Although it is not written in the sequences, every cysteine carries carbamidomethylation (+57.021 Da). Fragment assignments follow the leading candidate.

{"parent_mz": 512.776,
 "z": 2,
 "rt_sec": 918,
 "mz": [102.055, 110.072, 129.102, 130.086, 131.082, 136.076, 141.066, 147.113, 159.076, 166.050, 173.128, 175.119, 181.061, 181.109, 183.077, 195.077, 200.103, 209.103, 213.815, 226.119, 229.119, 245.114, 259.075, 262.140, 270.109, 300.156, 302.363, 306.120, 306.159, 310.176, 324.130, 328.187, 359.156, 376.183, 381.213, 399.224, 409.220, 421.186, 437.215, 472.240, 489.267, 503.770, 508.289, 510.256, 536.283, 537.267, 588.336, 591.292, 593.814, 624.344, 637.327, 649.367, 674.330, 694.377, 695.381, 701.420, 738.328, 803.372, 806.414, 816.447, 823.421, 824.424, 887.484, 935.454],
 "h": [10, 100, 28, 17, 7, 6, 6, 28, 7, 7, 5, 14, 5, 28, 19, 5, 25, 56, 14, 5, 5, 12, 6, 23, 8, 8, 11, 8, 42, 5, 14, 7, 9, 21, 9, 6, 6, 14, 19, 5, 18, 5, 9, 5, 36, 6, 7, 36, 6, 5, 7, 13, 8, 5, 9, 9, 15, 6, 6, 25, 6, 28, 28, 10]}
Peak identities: y1 at 147.113; y2 at 262.140; y3 at 376.183; y4 at 489.267; y5 at 588.336; y6 at 701.420; y7 at 816.447; y8 at 887.484; b2 at 209.103; b3 at 324.130; b4 at 437.215; b5 at 536.283; b6 at 649.367; y1-H2O at 129.102; y1-NH3 at 130.086; y2-NH3 at 245.114; y3-NH3 at 359.156; y4-NH3 at 472.240; b3-H2O at 306.120; a2 at 181.109; a4 at 409.220; a5 at 508.289; parent-H2O++ at 503.770; internal DL at 229.119; internal ADL at 300.156; internal DLV at 328.187; internal ADLV at 399.224; immonium H at 110.072
First choice: HADLVLNDK (99%)
Calculated monoisotopic mass: 1023.5349 Da | Bonds covered: 8 of 8 | Source protein: Fimbrial biogenesis and twitching motility protein PilF (lpg1546, Q5ZV94)

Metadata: Sample: Legionella pneumophila. Proteins were digested with trypsin. The fragmentation method was HCD, and the measurements were made on Q Exactive.